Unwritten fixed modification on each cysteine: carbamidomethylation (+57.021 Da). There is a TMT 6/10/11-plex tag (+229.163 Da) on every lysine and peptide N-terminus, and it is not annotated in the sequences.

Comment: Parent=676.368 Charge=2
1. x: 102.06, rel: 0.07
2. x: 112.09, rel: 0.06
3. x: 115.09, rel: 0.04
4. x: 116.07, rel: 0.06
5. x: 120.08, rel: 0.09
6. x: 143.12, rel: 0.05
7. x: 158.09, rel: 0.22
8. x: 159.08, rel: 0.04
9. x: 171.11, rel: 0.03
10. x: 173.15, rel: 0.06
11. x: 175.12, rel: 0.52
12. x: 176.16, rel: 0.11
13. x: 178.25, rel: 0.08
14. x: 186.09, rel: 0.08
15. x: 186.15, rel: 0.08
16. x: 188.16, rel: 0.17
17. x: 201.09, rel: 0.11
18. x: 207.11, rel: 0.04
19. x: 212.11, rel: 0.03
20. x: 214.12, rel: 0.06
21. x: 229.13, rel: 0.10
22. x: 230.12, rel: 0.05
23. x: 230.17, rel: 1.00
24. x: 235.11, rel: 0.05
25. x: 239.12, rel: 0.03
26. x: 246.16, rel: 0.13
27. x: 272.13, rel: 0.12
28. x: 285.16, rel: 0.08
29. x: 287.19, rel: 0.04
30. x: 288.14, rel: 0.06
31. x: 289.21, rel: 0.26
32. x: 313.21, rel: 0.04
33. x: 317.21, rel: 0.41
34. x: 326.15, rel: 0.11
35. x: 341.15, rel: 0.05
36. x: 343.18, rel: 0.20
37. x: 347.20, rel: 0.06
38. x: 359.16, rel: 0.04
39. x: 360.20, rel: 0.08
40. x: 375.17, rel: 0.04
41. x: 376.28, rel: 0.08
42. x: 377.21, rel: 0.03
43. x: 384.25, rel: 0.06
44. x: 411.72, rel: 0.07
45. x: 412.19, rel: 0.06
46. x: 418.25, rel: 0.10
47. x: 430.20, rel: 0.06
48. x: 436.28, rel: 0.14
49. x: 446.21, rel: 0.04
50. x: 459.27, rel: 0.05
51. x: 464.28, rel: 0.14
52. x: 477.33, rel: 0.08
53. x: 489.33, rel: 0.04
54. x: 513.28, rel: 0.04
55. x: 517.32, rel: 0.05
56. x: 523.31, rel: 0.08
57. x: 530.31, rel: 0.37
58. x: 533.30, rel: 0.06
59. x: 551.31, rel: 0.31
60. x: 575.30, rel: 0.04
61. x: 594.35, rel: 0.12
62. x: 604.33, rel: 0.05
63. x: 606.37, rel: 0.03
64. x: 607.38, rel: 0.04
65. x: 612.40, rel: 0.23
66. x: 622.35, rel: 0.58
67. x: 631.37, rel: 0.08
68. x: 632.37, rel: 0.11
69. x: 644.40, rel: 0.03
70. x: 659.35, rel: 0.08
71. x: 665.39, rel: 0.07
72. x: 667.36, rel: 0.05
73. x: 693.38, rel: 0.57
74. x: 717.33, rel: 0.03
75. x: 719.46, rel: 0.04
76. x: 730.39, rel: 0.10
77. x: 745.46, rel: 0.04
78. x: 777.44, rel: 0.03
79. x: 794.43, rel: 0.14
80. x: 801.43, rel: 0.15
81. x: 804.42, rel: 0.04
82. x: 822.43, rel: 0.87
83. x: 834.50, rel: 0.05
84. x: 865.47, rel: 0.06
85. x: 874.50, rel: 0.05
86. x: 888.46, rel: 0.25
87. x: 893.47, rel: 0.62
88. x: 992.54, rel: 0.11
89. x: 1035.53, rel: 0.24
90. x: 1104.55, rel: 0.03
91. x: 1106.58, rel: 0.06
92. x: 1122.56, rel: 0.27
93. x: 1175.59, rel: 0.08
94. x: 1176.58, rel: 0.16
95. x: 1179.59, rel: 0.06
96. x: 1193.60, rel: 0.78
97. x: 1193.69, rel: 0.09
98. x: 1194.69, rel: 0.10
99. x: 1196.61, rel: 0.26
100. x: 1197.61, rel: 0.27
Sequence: SFSAAEAVNAR
Assignment confidence: 99%
Elemental formula: C55[13C]4H95N16[15N]O19
Explained intensity: 67%
Bond coverage: 10 of 10
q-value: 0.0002
Protein: DUF3828 domain-containing protein (Dhaf_1315, B8G253)
Location: 100-110
Taxon: Desulfitobacterium hafniense
Neutral mass: 1350.721 Da
Peak identities: 175.12 = y1+, 246.16 = y2+, 360.20 = y3+, 459.27 = y4+, 530.31 = y5+, 659.35 = y6+, 730.39 = y7+, 801.43 = y8+, 888.46 = y9+, 1035.53 = y10+, 317.21 = b1+, 464.28 = b2+, 551.31 = b3+, 622.35 = b4+, 693.38 = b5+, 822.43 = b6+, 893.47 = b7+, 992.54 = b8+, 1106.58 = b9+, 158.09 = y1-NH3+, 229.13 = y2-NH3+, 343.18 = y3-NH3+, 513.28 = y5-NH3+, 533.30 = b3-H2O+, 604.33 = b4-H2O+, 804.42 = b6-H2O+, 289.21 = a1+, 436.28 = a2+, 523.31 = a3+, 594.35 = a4+, 665.39 = a5+, 794.43 = a6+, 865.47 = a7+, 667.36 = prec-H2O++, 143.12 = internal AV-CO, 159.08 = internal SA, 171.11 = internal AV, 186.09 = internal NA, 201.09 = internal AE, 207.11 = internal FS-CO, 212.11 = internal SAA-H2O, 214.12 = internal VN, 230.12 = internal SAA, 235.11 = internal FS, 272.13 = internal AAE, 285.16 = internal AVN, 359.16 = internal SAAE, 102.06 = Imm-E, 112.09 = Imm-R-NH3, 120.08 = Imm-F, 230.17 = whole tag

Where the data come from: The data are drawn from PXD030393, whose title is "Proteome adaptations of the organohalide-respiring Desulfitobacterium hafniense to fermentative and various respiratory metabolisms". Taxonomy: Desulfitobacterium hafniense DCB-2. Sample conditions: strain: DCB-2; material: cells; extract: OFF-Gel peptide fraction; fraction: 07. enzyme=trypsin. Note that the data were acquired on Orbitrap Fusion Lumos with HCD fragmentation.